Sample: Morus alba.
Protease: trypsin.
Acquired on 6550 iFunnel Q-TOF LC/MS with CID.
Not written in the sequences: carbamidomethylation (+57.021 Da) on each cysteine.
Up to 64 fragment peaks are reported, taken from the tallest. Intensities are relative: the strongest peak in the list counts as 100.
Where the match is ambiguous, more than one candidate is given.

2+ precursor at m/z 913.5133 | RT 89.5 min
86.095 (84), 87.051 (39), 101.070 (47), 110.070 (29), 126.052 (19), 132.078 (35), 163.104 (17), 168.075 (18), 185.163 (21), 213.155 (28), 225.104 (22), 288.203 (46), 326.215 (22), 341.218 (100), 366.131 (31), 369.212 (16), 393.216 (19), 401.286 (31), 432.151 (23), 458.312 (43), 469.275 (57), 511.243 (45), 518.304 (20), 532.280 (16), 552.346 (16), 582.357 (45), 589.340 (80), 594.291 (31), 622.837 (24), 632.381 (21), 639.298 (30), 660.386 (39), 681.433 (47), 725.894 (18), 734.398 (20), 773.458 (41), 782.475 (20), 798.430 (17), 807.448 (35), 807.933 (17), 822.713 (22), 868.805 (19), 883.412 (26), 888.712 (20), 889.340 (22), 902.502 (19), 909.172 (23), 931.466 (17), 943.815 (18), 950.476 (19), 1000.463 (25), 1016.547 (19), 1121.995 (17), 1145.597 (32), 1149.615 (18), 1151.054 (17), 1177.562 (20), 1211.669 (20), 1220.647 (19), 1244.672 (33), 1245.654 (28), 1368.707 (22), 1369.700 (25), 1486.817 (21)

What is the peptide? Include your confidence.
VIQQLVENEIAMGILR (firm, 99%)

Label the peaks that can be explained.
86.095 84 immonium L/I
87.051 39 ?
101.070 47 immonium Q
110.070 29 ?
126.052 19 ?
132.078 35 ?
163.104 17 ?
168.075 18 ?
185.163 21 a2
213.155 28 ?
225.104 22 ?
288.203 46 y2
326.215 22 ?
341.218 100 b3
366.131 31 ?
369.212 16 ?
393.216 19 ?
401.286 31 y3
432.151 23 ?
458.312 43 y4
469.275 57 b4
511.243 45 ?
518.304 20 ?
532.280 16 ?
552.346 16 ?
582.357 45 b5
589.340 80 y5
594.291 31 ?
622.837 24 y11(2+)
632.381 21 ?
639.298 30 ?
660.386 39 y6
681.433 47 b6
725.894 18 ?
734.398 20 y13-H2O(2+)
773.458 41 y7
782.475 20 ?
798.430 17 y14-H2O(2+)
807.448 35 y14(2+)
807.933 17 ?
822.713 22 ?
868.805 19 ?
883.412 26 ?
888.712 20 ?
889.340 22 ?
902.502 19 y8
909.172 23 ?
931.466 17 ?
943.815 18 ?
950.476 19 ?
1000.463 25 ?
1016.547 19 y9
1121.995 17 ?
1145.597 32 y10
1149.615 18 b10-NH3
1151.054 17 ?
1177.562 20 ?
1211.669 20 ?
1220.647 19 b11-NH3
1244.672 33 y11
1245.654 28 ?
1368.707 22 b12
1369.700 25 b12+i
1486.817 21 ?

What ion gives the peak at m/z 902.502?
At m/z 902.502: y8, corresponding to the last 8 residues (EIAMGILR), charge 1+.

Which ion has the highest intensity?
The peak at m/z 341.218 is b3: the first 3 residues (VIQ), charge 1+.